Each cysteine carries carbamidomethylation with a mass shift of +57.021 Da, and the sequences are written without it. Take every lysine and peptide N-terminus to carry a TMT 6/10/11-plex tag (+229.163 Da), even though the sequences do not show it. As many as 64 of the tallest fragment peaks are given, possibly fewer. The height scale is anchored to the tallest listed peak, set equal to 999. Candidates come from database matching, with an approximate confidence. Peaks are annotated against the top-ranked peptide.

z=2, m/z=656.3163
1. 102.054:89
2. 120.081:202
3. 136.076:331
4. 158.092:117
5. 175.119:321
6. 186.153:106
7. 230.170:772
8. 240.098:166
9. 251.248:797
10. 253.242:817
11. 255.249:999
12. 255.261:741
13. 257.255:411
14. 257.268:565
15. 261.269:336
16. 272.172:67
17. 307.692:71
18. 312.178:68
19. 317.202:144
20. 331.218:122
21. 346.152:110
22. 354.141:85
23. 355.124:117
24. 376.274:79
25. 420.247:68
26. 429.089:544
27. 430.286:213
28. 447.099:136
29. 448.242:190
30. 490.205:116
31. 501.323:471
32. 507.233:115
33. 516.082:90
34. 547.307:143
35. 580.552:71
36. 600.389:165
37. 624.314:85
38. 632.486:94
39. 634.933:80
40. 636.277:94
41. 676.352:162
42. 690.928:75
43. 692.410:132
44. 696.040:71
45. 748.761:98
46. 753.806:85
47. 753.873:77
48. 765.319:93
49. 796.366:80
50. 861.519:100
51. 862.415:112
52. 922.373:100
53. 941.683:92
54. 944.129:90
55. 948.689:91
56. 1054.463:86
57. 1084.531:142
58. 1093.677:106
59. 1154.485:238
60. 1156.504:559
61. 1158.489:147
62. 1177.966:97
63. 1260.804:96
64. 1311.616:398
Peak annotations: 175.119 y1; 507.233 y5; 636.277 y6; 765.319 y7; 317.202 b1; 448.242 b2; 547.307 b3; 676.352 b4; 862.415 b6; 158.092 y1-NH3; 346.152 y3-NH3; 490.205 y5-NH3; 420.247 a2; 1311.616 parent; 102.054 immonium E; 230.170 whole tag
Match: SMVEEGSGMR
Confidence: 90%
Other contenders: none in contention
Mods: only the fixed ones
Calculated mass: 1310.6162 Da
Precursor mass error: +1.4 ppm
Stretches of unproven order: S7-M9

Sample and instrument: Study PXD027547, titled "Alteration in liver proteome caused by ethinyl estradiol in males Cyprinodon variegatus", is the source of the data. The specimen is from Cyprinodon variegatus. Sample details: run type: fraction series; material: liver; sex: male; TMT mix: 5 ethinyl estradiol 100 ng/L pools and 5 solvent control (DMSO) pools; time: 7 days exposure. Digestion of the proteins employed trypsin. What were the spectra measured on? LTQ Orbitrap Elite.